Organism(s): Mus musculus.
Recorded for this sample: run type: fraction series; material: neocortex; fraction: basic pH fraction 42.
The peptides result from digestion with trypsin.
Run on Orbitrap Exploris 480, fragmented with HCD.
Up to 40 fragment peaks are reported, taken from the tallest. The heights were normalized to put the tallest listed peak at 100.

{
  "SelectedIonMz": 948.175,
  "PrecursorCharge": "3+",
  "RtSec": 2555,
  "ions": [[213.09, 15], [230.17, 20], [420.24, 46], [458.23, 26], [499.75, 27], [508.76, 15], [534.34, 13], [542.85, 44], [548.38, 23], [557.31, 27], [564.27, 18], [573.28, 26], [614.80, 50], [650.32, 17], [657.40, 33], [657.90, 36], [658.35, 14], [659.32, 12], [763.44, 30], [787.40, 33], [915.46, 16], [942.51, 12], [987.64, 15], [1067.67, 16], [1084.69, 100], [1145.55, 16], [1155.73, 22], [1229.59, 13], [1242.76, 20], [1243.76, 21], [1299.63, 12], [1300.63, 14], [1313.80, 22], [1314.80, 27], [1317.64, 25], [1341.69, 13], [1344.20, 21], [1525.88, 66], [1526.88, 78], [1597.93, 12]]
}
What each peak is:
ion	m/z
y2	548.38
y6	987.64
y7	1084.69
y7²⁺	542.85
y8	1155.73
y9	1242.76
y10	1313.80
y10²⁺	657.40
y12	1525.88
y12²⁺	763.44
b1	420.24
b2	557.31
b3	658.35
b4	787.40
b5	915.46
b5²⁺	458.23
b6²⁺	508.76
b7	1145.55
b7²⁺	573.28
b9	1317.64
b9²⁺	659.32
y7-NH3	1067.67
y7-NH3²⁺	534.34
b6-H2O²⁺	499.75
b7-H2O²⁺	564.27
b8-H2O²⁺	614.80
b9-H2O	1299.63
b9-H2O²⁺	650.32
precursor-NH3³⁺	942.51
internal PD	213.09
y10²⁺ 13C	657.90
y9 13C	1243.76
b9-H2O 13C	1300.63
y10 13C	1314.80
y12 13C	1526.88
Candidate sequences:
1) (+304.21)-DHTEQTETAPDASAPPSVRPK(+304.21): confident
Modified residues: a TMTpro tag on the N-terminus and a TMTpro tag on K21 | Molecular formula: C109[13C]14H198N30[15N]4O42 | Monoisotopic mass: 2841.4754 Da | Explained intensity: 93% | Cleavages seen: 14 of 20 | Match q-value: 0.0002 | Species: Mus musculus | Order taken from the database: T8-A9, P10-D11, P16-R19, P20-K21